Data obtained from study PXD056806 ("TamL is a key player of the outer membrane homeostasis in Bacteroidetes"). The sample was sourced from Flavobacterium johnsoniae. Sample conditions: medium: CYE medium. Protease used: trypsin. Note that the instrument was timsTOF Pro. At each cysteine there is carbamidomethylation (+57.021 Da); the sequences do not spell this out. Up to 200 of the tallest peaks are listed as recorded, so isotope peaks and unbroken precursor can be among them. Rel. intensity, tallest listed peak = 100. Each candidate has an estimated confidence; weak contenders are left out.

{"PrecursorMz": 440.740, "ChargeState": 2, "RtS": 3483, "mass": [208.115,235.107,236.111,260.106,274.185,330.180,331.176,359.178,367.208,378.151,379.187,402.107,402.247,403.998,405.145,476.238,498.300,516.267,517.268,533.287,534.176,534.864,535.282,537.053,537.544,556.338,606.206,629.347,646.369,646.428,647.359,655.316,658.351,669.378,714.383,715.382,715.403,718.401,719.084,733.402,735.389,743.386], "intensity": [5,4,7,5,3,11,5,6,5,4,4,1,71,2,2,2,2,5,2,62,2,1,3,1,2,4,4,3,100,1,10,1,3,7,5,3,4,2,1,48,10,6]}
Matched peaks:
y2 +VR 274.19
y4 +GA 402.25
y5 +M 533.29
y6 +L 646.37
y7 +S 733.40
y7++ 367.21
b2 +FS 235.11
y6-NH3 629.35
b3-H2O 330.18
int(MGA) 260.11
Suggested sequence: FSLMGAVR
Match confidence: confident, 99%
PTMs: none; Monoisotopic mass: 879.4637 Da; Intensity explained: 73%; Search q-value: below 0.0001; Organism: Flavobacterium johnsoniae; Residues whose order the peaks leave open: G5-A6, V7-R8